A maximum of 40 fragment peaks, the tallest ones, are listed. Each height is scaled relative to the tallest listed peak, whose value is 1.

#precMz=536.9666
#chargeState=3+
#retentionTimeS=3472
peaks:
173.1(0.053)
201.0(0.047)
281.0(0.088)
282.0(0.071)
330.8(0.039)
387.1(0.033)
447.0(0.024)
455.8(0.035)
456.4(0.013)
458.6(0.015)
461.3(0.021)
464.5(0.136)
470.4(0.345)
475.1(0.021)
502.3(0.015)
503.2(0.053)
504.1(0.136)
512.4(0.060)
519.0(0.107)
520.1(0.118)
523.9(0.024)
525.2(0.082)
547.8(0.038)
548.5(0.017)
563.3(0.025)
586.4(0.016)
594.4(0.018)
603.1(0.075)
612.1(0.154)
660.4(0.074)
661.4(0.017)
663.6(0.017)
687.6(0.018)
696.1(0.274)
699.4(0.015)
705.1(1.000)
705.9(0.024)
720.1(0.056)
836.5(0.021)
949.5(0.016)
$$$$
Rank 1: SLWQAIHIPTTVSR
Chance of being right: 0.99
Mods: none; Calculated monoisotopic mass: 1607.8784 Da; Mass error: -0.3 ppm; Intensity explained: 76%; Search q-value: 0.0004; Stretches of unproven order: S1-L2, T10-R14
Matched peaks:
705.1: y12^2
470.4: y12^3
696.1: y12-H2O^2
612.1: y11^2
504.1: y9-NH3^2
464.5: y12-H2O^3
603.1: y11-H2O^2
660.4: y6
512.4: y9^2
173.1: a2
201.0: b2
330.8: y6^2
547.8: y10^2
455.8: y8^2
563.3: y5
523.9: b9^2
836.5: b7
475.1: b8^2
661.4: y6+i
949.5: b8

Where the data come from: The digestion used trypsin. The peptide ions were fragmented by CID; the mass spectrometer was LTQ Orbitrap Velos. The fragment scans are low resolution (about ±0.5 m/z).